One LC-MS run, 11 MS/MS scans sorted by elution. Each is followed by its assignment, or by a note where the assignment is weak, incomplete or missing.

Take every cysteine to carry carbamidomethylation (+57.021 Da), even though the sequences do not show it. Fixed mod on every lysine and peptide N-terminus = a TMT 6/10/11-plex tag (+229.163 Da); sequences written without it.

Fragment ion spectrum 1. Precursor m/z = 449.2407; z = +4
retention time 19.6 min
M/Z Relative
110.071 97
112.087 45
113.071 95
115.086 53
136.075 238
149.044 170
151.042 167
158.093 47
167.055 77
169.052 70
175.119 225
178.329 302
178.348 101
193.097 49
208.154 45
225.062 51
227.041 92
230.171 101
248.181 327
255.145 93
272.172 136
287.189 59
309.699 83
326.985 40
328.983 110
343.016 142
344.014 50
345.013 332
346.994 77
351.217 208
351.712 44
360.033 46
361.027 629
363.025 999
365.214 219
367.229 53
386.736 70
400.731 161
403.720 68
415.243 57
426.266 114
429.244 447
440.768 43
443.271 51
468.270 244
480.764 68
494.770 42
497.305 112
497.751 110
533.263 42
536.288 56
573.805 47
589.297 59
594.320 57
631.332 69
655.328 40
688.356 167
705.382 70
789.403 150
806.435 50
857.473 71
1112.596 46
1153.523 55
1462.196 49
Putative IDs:
#1 RGASQAGMTGYGRPR (confidence 0.99)
PTMs: only the fixed ones; Monoisotopic mass: 1792.9318 Da; Precursor error: +1.1 ppm; Share of listed intensity explained: 38%; Bonds covered: 9 of 14; Source protein: Transgelin (TAGLN, Q01995); Protein positions: 183-197; Observed mass: 1792.934 Da; Residues whose order the peaks leave open: R1-Q5, G12-R13
Labelled peaks:
b7²⁺	429.244
y4-NH3	468.270
imm Y	136.075
y1	175.119
b5²⁺	365.214
y6-NH3	688.356
b6²⁺	400.731
y7-NH3	789.403
y2	272.172
b2-NH3	426.266
b3-NH3	497.305
y9²⁺	497.751
whole tag	230.171
y2-NH3	255.145
b7	857.473
y6	705.382
y5-NH3	631.332
y7²⁺	403.720
b9-H2O²⁺	536.288
y7	806.435
y1-NH3	158.093
b10²⁺	573.805
imm R-NH3	112.087
y10²⁺	533.263
b8²⁺	494.770
b11²⁺	655.328

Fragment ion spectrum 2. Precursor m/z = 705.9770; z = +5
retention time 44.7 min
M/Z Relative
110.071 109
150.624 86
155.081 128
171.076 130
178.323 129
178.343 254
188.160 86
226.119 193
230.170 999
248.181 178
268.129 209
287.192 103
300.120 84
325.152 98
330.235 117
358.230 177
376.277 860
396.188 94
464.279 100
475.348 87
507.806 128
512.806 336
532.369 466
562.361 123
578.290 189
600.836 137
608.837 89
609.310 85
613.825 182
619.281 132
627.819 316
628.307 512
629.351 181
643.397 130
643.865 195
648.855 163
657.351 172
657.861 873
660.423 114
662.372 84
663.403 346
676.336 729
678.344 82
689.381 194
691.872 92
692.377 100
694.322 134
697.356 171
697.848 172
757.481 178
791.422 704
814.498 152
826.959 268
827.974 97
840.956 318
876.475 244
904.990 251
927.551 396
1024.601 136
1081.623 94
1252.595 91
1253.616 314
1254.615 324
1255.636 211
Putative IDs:
#1 GAP[Oxidation]GEKGEGGPP[Oxidation]GVAGPP[Oxidation]GGSGPAGPP[Oxidation]GPQGVK (confidence 0.60)
Observed mass: 3524.849 Da
Labelled peaks:
whole tag	230.170
b10²⁺	657.861
y1	376.277
b13²⁺	791.422
y3	532.369
y7	927.551
y8²⁺	512.806
b14²⁺	840.956
b16²⁺	904.990
b15²⁺	876.475
int(GPP[Oxidation])	268.129
int(PQ)	226.119
b9²⁺	629.351
y5	757.481
b2	358.230
b5	657.351
b10-H2O²⁺	648.855
y6	814.498
b8²⁺	600.836
y8	1024.601
y4-NH3	643.397
int(P[Oxidation]G)	171.076
b6²⁺	507.806
int(GP)	155.081
a2	330.235
y4	660.423
b1	287.192
y7²⁺	464.279
int(GGPP[Oxidation])	325.152
int(P[Oxidation]GPQ)	396.188
y9	1081.623
y2	475.348
int(P[Oxidation]GE)	300.120

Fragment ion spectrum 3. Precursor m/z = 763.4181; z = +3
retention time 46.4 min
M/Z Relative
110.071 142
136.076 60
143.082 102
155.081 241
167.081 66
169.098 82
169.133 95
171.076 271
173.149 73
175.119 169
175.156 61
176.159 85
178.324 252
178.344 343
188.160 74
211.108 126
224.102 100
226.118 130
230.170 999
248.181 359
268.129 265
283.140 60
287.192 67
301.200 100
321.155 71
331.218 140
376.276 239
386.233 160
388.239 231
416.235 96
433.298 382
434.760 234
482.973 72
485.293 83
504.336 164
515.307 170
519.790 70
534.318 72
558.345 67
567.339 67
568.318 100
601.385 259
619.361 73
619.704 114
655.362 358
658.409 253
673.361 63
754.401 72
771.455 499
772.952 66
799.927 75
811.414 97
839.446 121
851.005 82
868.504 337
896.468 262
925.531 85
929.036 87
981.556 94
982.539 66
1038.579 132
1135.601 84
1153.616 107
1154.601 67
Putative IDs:
#1 TGPP[Oxidation]GPSGISGPP[Oxidation]GPP[Oxidation]GPAGK (confidence 0.75)
Observed mass: 2287.232 Da
Labelled peaks:
whole tag	230.170
y6	771.455
y2	433.298
b5	655.362
y7	868.504
int(P[Oxidation]G)	171.076
int(GPP[Oxidation])	268.129
b8	896.468
y4	601.385
y5	658.409
int(GP)	155.081
y1	376.276
y7²⁺	434.760
b2	388.239
y3	504.336
y6²⁺	386.233
b1	331.218
y9	1038.579
int(GPA)	226.118
int(PP[Oxidation])	211.108
b7	839.446
b11	1153.616
int(P[Oxidation]G-CO)	143.082
y10²⁺	568.318
y4²⁺	301.200
y8	925.531
b11-H2O	1135.601
b3	485.293
int(PA)	169.098
y9²⁺	519.790
int(GPAG)	283.140

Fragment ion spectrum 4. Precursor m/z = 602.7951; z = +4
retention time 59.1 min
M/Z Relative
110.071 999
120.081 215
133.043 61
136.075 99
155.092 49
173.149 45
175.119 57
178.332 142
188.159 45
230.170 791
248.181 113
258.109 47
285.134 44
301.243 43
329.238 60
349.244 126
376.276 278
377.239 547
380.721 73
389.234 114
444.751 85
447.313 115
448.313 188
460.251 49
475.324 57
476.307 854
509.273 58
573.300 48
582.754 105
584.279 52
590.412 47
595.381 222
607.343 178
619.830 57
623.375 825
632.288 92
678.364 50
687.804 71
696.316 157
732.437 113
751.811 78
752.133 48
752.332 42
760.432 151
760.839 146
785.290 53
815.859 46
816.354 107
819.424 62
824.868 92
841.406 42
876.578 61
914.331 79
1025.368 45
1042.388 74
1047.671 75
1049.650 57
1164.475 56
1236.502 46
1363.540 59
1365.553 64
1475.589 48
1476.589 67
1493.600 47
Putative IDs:
#1 FVFHQEQVYCPDCAK with a sodium ion in place of a proton (+21.982 Da) (unlocalised) (confidence 0.90)
Observed mass: 2407.151 Da
Labelled peaks:
imm H	110.071
b2	476.307
b3	623.375
whole tag	230.170
b1	377.239
y1	376.276
a3	595.381
imm F	120.081
a2	448.313
y3	607.343
y9²⁺	696.316
b4	760.432
y10²⁺	760.839
a1	349.244
y2	447.313
a4	732.437
y11-NH3²⁺	816.354
y7²⁺	582.754
imm Y	136.075
y11²⁺	824.868
y8²⁺	632.288
b5²⁺	444.751
b4²⁺	380.721
y9-NH3²⁺	687.804
imm C(cam)	133.043
b6²⁺	509.273
b7²⁺	573.300
int(QE)	258.109
y11-H2O²⁺	815.859
int(FH)	285.134
y10-NH3²⁺	752.332
y5	841.406

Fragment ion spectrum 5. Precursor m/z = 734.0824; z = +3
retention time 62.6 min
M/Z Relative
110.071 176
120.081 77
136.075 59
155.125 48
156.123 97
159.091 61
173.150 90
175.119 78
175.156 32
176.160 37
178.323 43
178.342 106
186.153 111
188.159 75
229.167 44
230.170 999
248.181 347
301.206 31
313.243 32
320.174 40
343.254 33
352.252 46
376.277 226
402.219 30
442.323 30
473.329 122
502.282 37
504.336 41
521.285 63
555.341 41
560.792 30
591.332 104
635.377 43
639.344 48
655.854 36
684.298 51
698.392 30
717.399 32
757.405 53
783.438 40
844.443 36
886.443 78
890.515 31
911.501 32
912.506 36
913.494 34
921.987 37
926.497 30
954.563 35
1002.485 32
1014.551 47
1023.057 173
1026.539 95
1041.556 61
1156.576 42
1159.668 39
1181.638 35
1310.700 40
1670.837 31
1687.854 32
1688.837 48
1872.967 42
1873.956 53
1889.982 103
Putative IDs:
#1 SKQLEDELAAMQK with a sodium ion in place of a proton (+21.982 Da) (unlocalised) (confidence 0.40)
Observed mass: 2199.225 Da
Labelled peaks:
whole tag	230.170
y1	376.277
y7²⁺	521.285
y7	1041.556
y3	635.377
y8	1156.576
y2	504.336
b7	1310.700
b10²⁺	783.438
b6	1159.668
b7²⁺	655.854

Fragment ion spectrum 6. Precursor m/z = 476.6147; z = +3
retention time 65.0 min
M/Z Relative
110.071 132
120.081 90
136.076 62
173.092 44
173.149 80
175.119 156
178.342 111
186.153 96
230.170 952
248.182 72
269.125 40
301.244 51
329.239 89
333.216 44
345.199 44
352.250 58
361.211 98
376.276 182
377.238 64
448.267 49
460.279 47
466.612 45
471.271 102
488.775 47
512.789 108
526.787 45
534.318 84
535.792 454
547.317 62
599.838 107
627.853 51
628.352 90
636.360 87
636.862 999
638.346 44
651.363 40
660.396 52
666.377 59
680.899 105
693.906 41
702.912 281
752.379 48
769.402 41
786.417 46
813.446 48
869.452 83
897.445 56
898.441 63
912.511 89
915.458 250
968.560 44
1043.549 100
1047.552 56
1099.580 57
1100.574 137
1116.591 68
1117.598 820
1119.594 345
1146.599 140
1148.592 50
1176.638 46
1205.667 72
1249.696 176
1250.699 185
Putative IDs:
#1 MVSLLQEK with a sodium ion in place of a proton (+21.982 Da) (unlocalised) (confidence 0.40)
Observed mass: 1426.822 Da
Labelled peaks:
whole tag	230.170
y1	376.276
b1	361.211
y7²⁺	534.318
b3	547.317
b4	660.396
b2	460.279
a1	333.216
y6	968.560

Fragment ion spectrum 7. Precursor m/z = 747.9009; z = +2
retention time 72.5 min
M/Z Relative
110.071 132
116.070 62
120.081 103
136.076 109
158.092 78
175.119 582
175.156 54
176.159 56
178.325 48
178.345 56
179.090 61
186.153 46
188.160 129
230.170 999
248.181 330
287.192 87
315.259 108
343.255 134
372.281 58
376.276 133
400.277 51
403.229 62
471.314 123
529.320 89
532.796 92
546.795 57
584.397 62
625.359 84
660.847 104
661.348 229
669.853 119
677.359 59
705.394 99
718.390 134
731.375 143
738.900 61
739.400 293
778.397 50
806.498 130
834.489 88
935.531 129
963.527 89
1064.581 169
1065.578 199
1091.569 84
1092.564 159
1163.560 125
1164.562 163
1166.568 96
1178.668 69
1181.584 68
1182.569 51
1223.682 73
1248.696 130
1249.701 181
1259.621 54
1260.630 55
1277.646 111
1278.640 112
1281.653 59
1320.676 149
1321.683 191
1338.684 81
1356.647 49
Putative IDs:
#1 IQLVEEELDR + a sodium ion in place of a proton (+21.982 Da) (site open) (confidence 0.90)
Observed mass: 1493.787 Da
Labelled peaks:
whole tag	230.170
y1	175.119
parent-NH3²⁺	739.400
a7 iso1	1065.578
b9 iso1	1321.683
a7	1064.581
b7	1092.564
b9	1320.676
b1	343.255
a5	806.498
a6	935.531
b2	471.314
a1	315.259
b6	963.527
b5	834.489
y1-NH3	158.092
y3	403.229
b3	584.397
parent-H2O²⁺	738.900

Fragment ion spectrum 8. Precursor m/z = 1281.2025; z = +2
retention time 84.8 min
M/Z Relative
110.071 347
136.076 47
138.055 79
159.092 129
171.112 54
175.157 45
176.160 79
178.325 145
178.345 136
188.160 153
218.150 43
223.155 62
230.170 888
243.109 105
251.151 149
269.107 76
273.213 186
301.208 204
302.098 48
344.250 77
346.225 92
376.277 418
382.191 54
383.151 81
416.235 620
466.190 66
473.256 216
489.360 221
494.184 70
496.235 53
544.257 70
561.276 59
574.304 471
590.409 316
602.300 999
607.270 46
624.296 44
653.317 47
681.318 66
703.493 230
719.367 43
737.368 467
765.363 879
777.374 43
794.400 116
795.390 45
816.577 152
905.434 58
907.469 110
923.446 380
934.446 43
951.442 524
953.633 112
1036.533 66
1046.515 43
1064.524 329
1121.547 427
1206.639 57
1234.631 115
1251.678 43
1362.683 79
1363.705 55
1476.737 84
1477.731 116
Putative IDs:
#1 ADGEYWLGLQNMHLLTLK selected as M+1 (confidence 0.90)
PTMs: only the fixed ones; Monoisotopic mass: 2559.3925 Da; Share of listed intensity explained: 84%; Bonds covered: 17 of 17; Source protein: Microfibril-associated glycoprotein 4 (MFAP4, P55083); Protein positions: 106-123; Observed mass: 2560.390 Da (M+1 peak); Residues whose order the peaks leave open: none
Labelled peaks:
b4	602.300
whole tag	230.170
b5	765.363
b2	416.235
b6	951.442
a4	574.304
a5	737.368
b8	1121.547
y1	376.277
a6	923.446
imm H	110.071
b7	1064.524
y3	590.409
y4	703.493
y2	489.360
b3	473.256
b1	301.208
a1	273.213
y5	816.577
int(HL)	251.151
imm W	159.092
b11 iso1	1477.731
b9	1234.631
y6	953.633
int(QN)	243.109
b11	1476.737
int(NMH)	383.151
b10	1362.683
int(MH)	269.107
b16²⁺	1036.533
int(HL-CO)	223.155
a9	1206.639
int(LG)	171.112
int(MHL)	382.191
int(NMHL)	496.235
int(DGE)	302.098
imm Y	136.076
b7-H2O	1046.515

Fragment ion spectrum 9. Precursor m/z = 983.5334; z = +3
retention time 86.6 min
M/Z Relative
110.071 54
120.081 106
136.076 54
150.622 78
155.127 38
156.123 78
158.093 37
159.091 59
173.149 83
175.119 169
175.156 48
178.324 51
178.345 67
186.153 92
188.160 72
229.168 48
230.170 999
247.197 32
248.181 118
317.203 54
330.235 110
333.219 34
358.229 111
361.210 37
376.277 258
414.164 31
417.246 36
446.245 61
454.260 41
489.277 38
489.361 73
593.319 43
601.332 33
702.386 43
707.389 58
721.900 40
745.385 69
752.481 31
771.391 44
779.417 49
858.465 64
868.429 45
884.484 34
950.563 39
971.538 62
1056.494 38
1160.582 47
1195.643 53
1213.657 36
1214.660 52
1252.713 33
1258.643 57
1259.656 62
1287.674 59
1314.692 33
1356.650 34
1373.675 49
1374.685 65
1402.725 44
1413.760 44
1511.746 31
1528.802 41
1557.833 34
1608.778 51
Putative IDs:
#1 SEFKLELDDVTSNMEQIIK plus a sodium ion in place of a proton (+21.982 Da), site not determined (confidence 0.90)
Observed mass: 2947.578 Da
Labelled peaks:
whole tag	230.170
y1	376.277
imm F	120.081
y2	489.361
b2	446.245
y10²⁺	707.389
b1	317.203
y8-H2O	1195.643
y8 iso1	1214.660
y10	1413.760
b3	593.319
y11	1528.802
b4	950.563
y8	1213.657
y9	1314.692
y11-NH3	1511.746

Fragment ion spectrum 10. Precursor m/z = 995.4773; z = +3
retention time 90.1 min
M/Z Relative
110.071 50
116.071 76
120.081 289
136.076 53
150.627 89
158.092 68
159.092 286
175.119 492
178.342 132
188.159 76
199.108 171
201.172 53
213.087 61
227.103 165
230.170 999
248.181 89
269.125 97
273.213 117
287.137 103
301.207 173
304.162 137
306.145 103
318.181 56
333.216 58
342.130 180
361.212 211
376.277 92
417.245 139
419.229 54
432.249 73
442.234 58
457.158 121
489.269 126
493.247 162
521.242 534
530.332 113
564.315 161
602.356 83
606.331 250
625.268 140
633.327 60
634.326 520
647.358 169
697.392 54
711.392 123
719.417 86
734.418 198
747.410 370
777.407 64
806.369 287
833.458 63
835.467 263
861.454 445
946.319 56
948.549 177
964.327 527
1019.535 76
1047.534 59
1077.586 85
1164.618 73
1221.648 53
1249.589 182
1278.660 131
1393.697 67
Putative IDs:
#1 MCLLNWSDPEDDGGSEITGFIIER selected as M+1 (confidence 0.99)
PTMs: only the fixed ones; Monoisotopic mass: 2982.3942 Da; Share of listed intensity explained: 71%; Bonds covered: 19 of 23; Source protein: Titin (TTN, Q8WZ42); Protein positions: 16139-16162; Observed mass: 2983.410 Da (M+1 peak); Residues whose order the peaks leave open: S7-D8, P9-D11, G19-F20
Labelled peaks:
whole tag	230.170
b2	521.242
b3	634.326
y1	175.119
b5	861.454
b4	747.410
imm F	120.081
imm W	159.092
y7	835.467
a3	606.331
b1	361.212
y6	734.418
b8	1249.589
int(DPE)	342.130
y8	948.549
int(PE-CO)	199.108
int(PE)	227.103
a2	493.247
y3	417.245
y2	304.162
y12	1278.660
int(DPED)	457.158
y4	530.332
y2-NH3	287.137
int(TGF)	306.145
a4	719.417
y9	1077.586
a6	1019.535
y10	1164.618
y1-NH3	158.092
y13	1393.697
a5	833.458
int(DP)	213.087
b6	1047.534
a1	333.216
int(GFI)	318.181
int(ITGF)	419.229
y11	1221.648

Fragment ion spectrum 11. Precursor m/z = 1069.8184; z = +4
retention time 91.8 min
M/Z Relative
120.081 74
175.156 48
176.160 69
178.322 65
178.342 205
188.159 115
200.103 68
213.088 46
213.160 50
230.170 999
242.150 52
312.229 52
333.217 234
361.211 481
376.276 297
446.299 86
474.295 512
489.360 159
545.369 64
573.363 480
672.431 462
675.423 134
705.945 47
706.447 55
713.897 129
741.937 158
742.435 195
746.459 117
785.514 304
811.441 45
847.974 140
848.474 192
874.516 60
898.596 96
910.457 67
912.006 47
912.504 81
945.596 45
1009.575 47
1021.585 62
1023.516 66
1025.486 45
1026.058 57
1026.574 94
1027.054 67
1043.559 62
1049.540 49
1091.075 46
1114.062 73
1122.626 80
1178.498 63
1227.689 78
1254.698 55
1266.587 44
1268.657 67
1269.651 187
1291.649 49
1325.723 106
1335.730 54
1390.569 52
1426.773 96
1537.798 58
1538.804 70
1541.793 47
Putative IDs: unknown
Observed mass: 4275.244 Da

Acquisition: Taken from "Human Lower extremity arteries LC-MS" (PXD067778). Derived from Homo sapiens. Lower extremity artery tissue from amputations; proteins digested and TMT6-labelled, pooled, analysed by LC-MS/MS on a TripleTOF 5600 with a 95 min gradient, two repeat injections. Experimental condition: material: lower extremity artery. enzyme=trypsin. Run on TripleTOF 5600, fragmented with HCD.